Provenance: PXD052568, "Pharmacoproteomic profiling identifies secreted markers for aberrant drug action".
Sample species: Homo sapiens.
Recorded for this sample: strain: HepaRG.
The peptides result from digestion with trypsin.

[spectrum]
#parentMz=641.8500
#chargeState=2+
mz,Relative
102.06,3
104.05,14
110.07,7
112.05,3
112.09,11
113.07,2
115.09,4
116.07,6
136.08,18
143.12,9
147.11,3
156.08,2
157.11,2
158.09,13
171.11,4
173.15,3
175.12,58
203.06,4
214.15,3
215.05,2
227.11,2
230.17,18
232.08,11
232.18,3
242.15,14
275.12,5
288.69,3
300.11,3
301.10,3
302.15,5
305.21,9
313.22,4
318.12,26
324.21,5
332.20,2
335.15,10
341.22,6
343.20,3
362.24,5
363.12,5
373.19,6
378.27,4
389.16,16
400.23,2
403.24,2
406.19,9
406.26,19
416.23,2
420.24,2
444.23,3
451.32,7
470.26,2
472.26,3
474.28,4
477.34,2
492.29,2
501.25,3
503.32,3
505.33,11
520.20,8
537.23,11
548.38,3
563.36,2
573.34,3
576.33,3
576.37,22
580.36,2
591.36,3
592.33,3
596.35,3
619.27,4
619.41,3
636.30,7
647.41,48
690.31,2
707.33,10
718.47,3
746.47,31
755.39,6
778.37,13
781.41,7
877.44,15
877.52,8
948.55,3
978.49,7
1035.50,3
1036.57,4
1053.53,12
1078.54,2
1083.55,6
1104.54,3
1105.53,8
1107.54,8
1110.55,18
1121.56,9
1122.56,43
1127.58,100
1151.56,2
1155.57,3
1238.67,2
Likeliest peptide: [TMTpro]-TVAAVMAC[Carbamidomethyl]R
Confidence: 0.99
Chemical formula: C47[13C]7H96N14[15N]2O15S2; Calculated monoisotopic mass: 1281.6858 Da; Precursor mass error: -0.3 ppm; Backbone bonds with an ion: 8 of 8; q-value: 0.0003; Taxon: Homo sapiens; Measured neutral mass: 1281.685 Da; Stretches of unproven order: none
Labelled peaks: y1 at 175.12, b4 at 647.41, b5 at 746.47, y2-17 at 318.12, b3 at 576.37, b1 at 406.26, y3-17 at 389.16, y8 at 877.44, VAA internal at 242.15, Imm-M at 104.05, y1-17 at 158.09, y7 at 778.37, AC[Carbamidomethyl] internal at 232.08, y4 at 537.23, b2 at 505.33, Imm-R-17 at 112.09, y6 at 707.33, y2 at 335.15, VA-28 internal at 143.12, cleaved tag at 305.21, y3 at 406.19, y4-17 at 520.20, b6 at 877.52, y5 at 636.30, VAAV internal at 341.22, AAVM internal at 373.19, MAC[Carbamidomethyl] internal at 363.12, AVM internal at 302.15, a1 at 378.27, y5-17 at 619.27, VA internal at 171.11, a4 at 619.41, b7 at 948.55, a5 at 718.47, a3 at 548.38, y1-18 at 157.11, a2 at 477.34, y6-17 at 690.31